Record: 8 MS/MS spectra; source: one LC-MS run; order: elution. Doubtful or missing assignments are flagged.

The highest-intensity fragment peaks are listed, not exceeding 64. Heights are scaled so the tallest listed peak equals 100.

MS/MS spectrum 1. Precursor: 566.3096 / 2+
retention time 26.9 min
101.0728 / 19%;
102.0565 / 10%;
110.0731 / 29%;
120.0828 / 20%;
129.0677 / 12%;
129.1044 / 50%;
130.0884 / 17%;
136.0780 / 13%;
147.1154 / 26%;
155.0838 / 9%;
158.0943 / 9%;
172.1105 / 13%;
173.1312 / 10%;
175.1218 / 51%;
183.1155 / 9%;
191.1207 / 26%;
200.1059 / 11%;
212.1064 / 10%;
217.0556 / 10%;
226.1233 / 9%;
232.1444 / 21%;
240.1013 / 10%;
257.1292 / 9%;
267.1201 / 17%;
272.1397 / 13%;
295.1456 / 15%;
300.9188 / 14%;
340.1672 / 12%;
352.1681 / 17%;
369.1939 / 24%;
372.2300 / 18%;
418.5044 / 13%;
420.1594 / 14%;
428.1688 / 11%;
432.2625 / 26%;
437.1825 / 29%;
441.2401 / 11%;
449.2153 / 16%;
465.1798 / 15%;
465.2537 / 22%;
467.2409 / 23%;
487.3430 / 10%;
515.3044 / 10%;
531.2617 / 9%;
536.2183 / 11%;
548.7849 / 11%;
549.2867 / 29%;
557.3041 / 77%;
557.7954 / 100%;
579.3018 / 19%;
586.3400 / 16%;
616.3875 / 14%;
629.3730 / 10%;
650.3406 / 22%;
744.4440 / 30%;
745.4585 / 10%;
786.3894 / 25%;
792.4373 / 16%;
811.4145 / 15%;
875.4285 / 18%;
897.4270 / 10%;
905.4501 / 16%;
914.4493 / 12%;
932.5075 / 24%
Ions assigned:
101.0728  a1
102.0565  imm E
158.0943  y1-NH3
172.1105  a2
175.1218  y1
200.1059  b2
240.1013  b3-NH3
257.1292  b3
428.1688  b5-NH3
487.3430  y4
557.3041  precursor-H2O++
557.7954  precursor-NH3++
616.3875  y5
744.4440  y7
932.5075  y9
Rank 1: QAGMGAEAIKR 99%
Modified residues: none | Chemical formula: C46H82N16O15S | Error: +15.9 ppm | Bond coverage: 6 of 10 | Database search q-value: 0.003 | Precursor neutral mass: 1130.605 Da

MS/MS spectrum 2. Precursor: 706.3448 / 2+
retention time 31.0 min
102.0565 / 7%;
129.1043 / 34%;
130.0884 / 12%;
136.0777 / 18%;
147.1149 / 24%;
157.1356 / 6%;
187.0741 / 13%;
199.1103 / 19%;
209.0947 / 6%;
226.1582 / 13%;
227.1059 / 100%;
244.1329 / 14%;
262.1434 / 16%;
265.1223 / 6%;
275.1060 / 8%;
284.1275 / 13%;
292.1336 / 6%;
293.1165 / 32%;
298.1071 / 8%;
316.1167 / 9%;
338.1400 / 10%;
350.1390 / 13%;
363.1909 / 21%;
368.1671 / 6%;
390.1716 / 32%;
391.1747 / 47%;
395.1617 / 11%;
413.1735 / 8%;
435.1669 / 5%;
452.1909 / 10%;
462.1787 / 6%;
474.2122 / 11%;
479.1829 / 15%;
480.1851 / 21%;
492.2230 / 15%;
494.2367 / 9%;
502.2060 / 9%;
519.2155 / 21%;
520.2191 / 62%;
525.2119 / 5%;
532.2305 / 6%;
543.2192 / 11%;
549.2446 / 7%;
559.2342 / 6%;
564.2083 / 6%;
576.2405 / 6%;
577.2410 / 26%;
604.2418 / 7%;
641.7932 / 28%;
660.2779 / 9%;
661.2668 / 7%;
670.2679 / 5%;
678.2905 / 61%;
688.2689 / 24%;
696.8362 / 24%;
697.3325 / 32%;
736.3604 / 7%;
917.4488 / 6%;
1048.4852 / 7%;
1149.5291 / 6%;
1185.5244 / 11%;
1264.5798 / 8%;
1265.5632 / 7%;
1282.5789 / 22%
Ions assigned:
102.0565  imm E
129.1043  y1-H2O
130.0884  y1-NH3
147.1149  y1
226.1582  b2
244.1329  y2-H2O
262.1434  y2
284.1275  internal PGE
298.1071  internal GEE-H2O
316.1167  internal GEE
363.1909  y3
413.1735  internal PGEE
494.2367  y4
641.7932  y11++
696.8362  precursor-H2O++
697.3325  precursor-NH3++
917.4488  b8
1048.4852  b9
1185.5244  y10
1264.5798  b11
1265.5632  y11-NH3
1282.5789  y11
Rank 1: KPGEEQTFMTDK picked at isotope +1 99%
Modified residues: none | Chemical formula: C60H95N15O22S | Bond coverage: 6 of 11 | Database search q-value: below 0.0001 | Precursor neutral mass: 1410.675 Da (M+1 peak)

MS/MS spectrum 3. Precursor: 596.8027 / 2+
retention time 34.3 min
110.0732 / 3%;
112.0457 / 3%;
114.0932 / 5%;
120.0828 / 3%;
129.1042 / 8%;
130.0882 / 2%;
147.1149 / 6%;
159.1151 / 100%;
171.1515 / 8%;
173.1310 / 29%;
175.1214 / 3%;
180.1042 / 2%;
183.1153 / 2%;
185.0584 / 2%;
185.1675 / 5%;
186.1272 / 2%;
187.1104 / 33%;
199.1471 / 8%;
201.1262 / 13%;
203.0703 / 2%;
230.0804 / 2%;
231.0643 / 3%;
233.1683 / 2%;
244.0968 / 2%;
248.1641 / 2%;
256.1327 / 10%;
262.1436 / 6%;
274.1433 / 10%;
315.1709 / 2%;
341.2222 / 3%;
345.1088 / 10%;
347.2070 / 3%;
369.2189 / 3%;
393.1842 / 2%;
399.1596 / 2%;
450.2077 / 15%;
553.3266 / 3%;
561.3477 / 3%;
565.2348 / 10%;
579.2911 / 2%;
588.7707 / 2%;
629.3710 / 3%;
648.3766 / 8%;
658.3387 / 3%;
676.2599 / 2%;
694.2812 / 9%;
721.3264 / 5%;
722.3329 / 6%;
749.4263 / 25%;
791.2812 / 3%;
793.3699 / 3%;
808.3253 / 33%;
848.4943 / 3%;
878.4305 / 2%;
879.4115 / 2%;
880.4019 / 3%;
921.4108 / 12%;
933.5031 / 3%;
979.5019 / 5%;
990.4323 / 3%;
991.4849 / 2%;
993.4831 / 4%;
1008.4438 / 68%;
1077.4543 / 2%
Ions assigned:
175.1214  y1
203.0703  a2
231.0643  b2
345.1088  b3
347.2070  y3
561.3477  y5
648.3766  y6
749.4263  y7
848.4943  y8
Rank 1: DN[Deamidated]NVTSTIATR 60%; alternatively DNN[Deamidated]VTSTIATR 20%
The site of the modification is ambiguous.
Precursor neutral mass: 1191.591 Da

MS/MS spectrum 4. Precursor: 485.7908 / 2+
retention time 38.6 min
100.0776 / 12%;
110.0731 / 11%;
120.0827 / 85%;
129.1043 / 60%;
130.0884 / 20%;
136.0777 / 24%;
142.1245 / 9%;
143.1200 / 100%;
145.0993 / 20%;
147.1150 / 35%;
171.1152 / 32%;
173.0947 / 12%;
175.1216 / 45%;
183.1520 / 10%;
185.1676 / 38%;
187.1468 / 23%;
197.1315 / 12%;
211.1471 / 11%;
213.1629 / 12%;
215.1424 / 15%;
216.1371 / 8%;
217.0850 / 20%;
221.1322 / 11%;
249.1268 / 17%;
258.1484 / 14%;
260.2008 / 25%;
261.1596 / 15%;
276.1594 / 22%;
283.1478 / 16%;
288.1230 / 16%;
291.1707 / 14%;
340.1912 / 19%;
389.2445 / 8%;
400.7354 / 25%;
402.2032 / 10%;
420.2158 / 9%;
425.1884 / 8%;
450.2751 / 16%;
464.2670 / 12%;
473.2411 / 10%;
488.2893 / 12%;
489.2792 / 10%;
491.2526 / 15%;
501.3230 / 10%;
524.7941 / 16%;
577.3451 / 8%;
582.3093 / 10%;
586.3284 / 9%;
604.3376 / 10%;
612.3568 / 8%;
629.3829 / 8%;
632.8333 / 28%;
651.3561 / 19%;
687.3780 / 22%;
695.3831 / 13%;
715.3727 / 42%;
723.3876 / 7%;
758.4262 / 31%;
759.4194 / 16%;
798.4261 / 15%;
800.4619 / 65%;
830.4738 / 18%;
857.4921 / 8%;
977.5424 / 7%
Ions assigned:
129.1043  y1-H2O
130.0884  y1-NH3
143.1200  a2
147.1150  y1
171.1152  b2
216.1371  y2-H2O
291.1707  y3
400.7354  y8++
402.2032  y4-H2O
420.2158  y4
450.2751  y9++
473.2411  y5-H2O
491.2526  y5
586.3284  y6-H2O
604.3376  y6
687.3780  y7
800.4619  y8
Rank 1: AVIT[Dehydrated]LAEGSK 90%
Modified residues: dehydration on T4 | Chemical formula: C43H75N11O14 | Error: +18.1 ppm | Bond coverage: 8 of 9 | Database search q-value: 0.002 | Precursor neutral mass: 969.567 Da

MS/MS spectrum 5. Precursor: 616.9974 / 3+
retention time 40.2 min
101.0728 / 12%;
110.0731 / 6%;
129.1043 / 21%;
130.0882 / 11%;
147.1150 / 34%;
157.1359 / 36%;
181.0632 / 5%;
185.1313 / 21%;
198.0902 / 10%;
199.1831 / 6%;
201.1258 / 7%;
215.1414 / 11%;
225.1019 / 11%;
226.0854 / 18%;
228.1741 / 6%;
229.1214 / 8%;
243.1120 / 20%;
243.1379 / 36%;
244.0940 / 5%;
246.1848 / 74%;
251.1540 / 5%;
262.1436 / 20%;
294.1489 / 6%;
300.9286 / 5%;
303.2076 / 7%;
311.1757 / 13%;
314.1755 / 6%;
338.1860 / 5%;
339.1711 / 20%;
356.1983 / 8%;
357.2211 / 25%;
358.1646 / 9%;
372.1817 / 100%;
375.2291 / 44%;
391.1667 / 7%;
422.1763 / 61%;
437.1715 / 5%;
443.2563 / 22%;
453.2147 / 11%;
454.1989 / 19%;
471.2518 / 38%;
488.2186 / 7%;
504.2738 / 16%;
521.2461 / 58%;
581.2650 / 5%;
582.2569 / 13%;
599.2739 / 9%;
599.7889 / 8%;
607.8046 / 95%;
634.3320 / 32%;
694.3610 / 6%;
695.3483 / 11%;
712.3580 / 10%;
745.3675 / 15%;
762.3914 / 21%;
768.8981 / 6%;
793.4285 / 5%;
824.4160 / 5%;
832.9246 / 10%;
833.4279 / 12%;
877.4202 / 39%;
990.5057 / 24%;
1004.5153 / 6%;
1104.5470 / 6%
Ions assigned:
110.0731  imm H
129.1043  y1-H2O
130.0882  y1-NH3
147.1150  y1
157.1359  a2
185.1313  b2
228.1741  y2-H2O
246.1848  y2
303.2076  y3
314.1755  b3
793.4285  b8
824.4160  y17-NH3++
832.9246  y17++
833.4279  y17++ isotope
Rank 1: ALELGATHAVNSGEVD[Dehydrated]GVK 15%; alternatively ALELGATHAVNS[Dehydrated]GEVDGVK 10%; alternatively ALELGATHAVNSGE[Dehydrated]VDGVK 5%
The site of the modification is ambiguous.
Precursor neutral mass: 1847.970 Da

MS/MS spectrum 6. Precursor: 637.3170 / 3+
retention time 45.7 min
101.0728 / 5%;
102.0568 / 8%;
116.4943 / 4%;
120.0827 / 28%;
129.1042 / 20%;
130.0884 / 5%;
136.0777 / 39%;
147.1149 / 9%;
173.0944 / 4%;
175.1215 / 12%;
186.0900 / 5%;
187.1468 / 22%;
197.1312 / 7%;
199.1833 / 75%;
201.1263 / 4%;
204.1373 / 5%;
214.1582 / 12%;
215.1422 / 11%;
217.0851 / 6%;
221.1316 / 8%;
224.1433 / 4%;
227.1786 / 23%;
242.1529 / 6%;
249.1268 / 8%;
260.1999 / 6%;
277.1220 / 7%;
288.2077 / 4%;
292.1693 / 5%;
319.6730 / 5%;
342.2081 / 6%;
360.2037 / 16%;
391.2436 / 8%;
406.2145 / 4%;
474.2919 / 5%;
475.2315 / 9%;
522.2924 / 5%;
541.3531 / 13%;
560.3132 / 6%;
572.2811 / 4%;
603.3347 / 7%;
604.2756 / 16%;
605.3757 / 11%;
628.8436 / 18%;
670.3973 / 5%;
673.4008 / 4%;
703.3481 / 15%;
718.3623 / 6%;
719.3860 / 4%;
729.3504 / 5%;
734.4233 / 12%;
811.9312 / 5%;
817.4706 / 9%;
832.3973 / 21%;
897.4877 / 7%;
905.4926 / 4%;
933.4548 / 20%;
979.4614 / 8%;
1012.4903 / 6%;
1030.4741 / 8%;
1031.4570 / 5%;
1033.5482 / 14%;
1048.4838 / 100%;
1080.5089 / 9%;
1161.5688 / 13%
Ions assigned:
102.0568  imm E
129.1042  y1-H2O
130.0884  y1-NH3
136.0777  imm Y
147.1149  y1
260.1999  y2
292.1693  b2
391.2436  y3
406.2145  b3
605.3757  y5
734.4233  y6
897.4877  y7
Rank 1: YKNPYSGSDYETIMLK picked at isotope +1 90%
Modified residues: none | Chemical formula: C86H129N19O28S | Bond coverage: 8 of 15 | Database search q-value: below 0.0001 | Precursor neutral mass: 1908.929 Da (M+1 peak)

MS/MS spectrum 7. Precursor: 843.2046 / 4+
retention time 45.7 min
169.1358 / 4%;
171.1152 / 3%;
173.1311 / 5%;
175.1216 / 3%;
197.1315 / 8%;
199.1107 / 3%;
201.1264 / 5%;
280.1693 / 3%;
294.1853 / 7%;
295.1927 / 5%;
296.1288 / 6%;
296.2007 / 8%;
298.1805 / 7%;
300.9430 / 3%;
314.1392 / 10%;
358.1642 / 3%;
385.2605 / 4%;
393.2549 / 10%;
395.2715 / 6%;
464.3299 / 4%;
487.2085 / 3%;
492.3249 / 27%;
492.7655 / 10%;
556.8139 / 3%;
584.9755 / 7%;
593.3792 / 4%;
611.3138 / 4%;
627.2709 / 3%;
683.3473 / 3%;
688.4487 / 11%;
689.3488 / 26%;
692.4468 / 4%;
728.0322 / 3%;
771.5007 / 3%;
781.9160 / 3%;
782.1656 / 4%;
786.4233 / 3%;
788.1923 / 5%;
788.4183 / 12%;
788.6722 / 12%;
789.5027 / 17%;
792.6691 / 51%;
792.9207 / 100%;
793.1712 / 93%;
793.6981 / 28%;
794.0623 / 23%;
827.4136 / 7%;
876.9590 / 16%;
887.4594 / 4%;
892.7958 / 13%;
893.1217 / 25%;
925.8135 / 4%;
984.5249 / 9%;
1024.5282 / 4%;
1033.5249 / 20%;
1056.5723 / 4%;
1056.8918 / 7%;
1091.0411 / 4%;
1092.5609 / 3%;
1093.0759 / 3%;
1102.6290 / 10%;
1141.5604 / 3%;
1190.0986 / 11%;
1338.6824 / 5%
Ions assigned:
173.1311  a2
175.1216  y1
201.1264  b2
280.1693  b3-H2O
294.1853  internal PPV
296.1288  internal PTD-H2O
296.2007  internal PVV
298.1805  b3
314.1392  internal PTD
385.2605  y3
393.2549  internal PPVV
395.2715  internal PVVV
492.3249  internal PPVVV
492.7655  y9++
556.8139  y10++
584.9755  y16+++
593.3792  b6
611.3138  internal PVTPTD
627.2709  internal PTDPTD
689.3488  y19+++
692.4468  b7
786.4233  y7
789.5027  b8
792.6691  y30++++
792.9207  y30++++ isotope
793.1712  y30++++ 2nd isotope
827.4136  y23+++
876.9590  y16++
892.7958  y25+++
925.8135  y26+++
984.5249  y9
1024.5282  y19-H2O++
1033.5249  y19++
1091.0411  y20++
1141.5604  y21++
1190.0986  y22++
1338.6824  y25++
Rank 1: VTPPVVVPVTPTDPTDPNKEGDKPTGNTEPLR picked at isotope +2 90%
Modified residues: none | Chemical formula: C147H239N39O51 | Bond coverage: 16 of 31 | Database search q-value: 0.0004 | Precursor neutral mass: 3368.789 Da (M+2 peak)

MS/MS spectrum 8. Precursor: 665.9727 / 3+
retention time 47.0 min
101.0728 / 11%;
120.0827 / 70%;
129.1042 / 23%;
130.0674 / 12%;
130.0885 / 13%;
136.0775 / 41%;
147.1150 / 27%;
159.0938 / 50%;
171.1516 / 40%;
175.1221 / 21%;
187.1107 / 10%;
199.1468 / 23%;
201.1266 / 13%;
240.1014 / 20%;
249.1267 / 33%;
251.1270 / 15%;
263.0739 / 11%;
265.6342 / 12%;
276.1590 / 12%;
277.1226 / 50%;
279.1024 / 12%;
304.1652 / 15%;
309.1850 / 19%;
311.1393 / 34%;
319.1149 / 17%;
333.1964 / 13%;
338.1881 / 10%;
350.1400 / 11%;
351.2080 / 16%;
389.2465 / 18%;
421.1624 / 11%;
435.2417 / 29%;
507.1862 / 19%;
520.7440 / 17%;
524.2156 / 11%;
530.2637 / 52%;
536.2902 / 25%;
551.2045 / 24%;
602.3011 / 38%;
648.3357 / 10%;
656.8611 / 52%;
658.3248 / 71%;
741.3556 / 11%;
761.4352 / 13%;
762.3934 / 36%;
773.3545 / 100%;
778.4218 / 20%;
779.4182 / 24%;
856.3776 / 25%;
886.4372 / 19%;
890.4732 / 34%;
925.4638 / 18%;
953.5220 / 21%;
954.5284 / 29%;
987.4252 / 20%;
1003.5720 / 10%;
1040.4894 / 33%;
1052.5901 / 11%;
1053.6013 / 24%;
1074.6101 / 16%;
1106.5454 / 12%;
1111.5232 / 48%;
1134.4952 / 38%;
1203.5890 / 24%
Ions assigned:
101.0728  imm Q
129.1042  y1-H2O
130.0885  y1-NH3
147.1150  y1
159.0938  imm W
263.0739  b2
333.1964  y2
602.3011  y9++
890.4732  y6
1106.5454  y8
1203.5890  y9
Rank 1: M[Oxidation]DQTNWPSEWQDKWK picked at isotope +1 75%; alternatively MDQTNW[Oxidation]PSEWQDKWK picked at isotope +1 5%
The site of the modification is ambiguous.
Precursor neutral mass: 1994.896 Da (M+1 peak)

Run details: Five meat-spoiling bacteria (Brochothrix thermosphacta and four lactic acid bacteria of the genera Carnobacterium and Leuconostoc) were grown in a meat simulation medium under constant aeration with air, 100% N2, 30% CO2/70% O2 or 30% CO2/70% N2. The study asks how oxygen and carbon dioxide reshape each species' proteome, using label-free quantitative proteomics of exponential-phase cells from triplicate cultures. Proteins were proteolysed with trypsin. Measured on Q Exactive HF-X (HCD).